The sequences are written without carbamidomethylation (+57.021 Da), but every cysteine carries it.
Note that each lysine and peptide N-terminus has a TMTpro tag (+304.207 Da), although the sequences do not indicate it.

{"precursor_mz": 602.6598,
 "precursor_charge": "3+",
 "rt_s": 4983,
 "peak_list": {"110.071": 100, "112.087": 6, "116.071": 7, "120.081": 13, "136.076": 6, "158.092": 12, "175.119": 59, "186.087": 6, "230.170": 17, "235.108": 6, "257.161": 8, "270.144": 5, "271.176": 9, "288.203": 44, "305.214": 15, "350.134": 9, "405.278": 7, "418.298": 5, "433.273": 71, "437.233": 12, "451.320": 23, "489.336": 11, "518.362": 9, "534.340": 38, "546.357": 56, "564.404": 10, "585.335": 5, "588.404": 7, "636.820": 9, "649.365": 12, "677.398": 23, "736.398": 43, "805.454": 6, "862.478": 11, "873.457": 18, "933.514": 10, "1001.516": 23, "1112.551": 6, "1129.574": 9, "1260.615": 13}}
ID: QIMQGAHSDFIVR (99%)
Elemental formula: C73[13C]7H129N21[15N]2O22S
Monoisotopic mass: 1804.9579 Da
Matched intensity: 79%
Cleavages seen: 10 of 12
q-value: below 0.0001
Protein: cGMP-dependent protein kinase 1 (PRKG1, Q13976)
Position in protein: 411-423
Species: Homo sapiens
Measured neutral mass: 1804.958 Da
Peak annotations: 175.119 y_1; 534.340 y_4; 649.365 y_5; 736.398 y_6; 873.457 y_7; 437.233 y_7 2+; 1001.516 y_9; 1129.574 y_10; 1260.615 y_11; 433.273 b_1; 546.357 b_2; 677.398 b_3; 805.454 b_4; 862.478 b_5; 933.514 b_6; 636.820 b_9 2+; 158.092 y_1-NH3; 257.161 y_2-NH3; 1112.551 y_10-NH3; 405.278 a_1; 518.362 a_2; 186.087 int(QG); 350.134 int(SDF); 110.071 H immonium; 112.087 R-NH3 immonium; 120.081 F immonium; 305.214 intact tag

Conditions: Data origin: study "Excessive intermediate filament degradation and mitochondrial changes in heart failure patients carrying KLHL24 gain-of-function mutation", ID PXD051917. The material is from Homo sapiens. The study asks how a gain-of-function mutation in the ubiquitin ligase adaptor KLHL24 causes heart failure. It compares patient-derived induced pluripotent stem cell cardiomyocytes carrying the mutation with gene-repaired isogenic controls by TMT proteomics, and patient left ventricle tissue with control tissue by label-free proteomics. Digestion: trypsin. Spectra were acquired by HCD fragmentation; the instrument was Orbitrap Exploris 480.